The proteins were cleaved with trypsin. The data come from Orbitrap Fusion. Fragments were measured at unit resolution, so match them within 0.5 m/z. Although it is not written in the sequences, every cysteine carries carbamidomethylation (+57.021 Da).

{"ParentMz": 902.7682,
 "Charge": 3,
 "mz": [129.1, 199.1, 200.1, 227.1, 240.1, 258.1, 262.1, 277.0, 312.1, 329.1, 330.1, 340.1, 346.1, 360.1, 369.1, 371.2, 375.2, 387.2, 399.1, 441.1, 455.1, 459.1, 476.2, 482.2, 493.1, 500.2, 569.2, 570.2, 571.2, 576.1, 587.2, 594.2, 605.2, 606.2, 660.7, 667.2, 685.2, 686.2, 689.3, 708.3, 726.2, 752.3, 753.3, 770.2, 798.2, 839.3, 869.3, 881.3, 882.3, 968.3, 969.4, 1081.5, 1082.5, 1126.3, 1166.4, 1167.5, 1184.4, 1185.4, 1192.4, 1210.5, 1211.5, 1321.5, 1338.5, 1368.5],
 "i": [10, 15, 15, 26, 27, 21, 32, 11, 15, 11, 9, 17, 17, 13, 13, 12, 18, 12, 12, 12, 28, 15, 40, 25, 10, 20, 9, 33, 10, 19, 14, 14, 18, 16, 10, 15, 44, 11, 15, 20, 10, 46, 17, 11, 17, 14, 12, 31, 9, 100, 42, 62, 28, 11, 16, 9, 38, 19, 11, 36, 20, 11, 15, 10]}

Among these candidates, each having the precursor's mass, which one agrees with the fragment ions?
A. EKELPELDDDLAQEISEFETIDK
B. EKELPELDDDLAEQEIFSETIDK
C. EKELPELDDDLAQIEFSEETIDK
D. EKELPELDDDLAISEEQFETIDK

Answer: A
Match counts for b and y ions: 22 for A, 16 for B, 18 for C and 18 for D.

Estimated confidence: 99%
Fragment matches: 968.3 y(8), 1081.5 y(9), 752.3 y(6), 685.2 b(12)^2, 969.4 y(8) iso1, 476.2 y(4), 1184.4 b(10), 1210.5 y(10), 262.1 y(2), 881.3 y(7), 1082.5 y(9) iso1, 240.1 b(2)-H2O, 482.2 b(4)-H2O, 258.1 b(2), 1211.5 y(10) iso1, 708.3 b(6)-H2O, 500.2 b(4), 1185.4 b(10) iso1, 375.2 y(3), 605.2 y(5), 753.3 y(6) iso1, 1166.4 b(20)^2 or b(10)-H2O, 1338.5 y(11), 839.3 b(7), 587.2 y(5)-H2O, 369.1 b(3)-H2O, 387.2 b(3), 441.1 y(7)^2, 1321.5 y(11)-NH3, 660.7 y(11)-H2O^2, 726.2 b(6), 1368.5 b(12), 882.3 y(7) iso1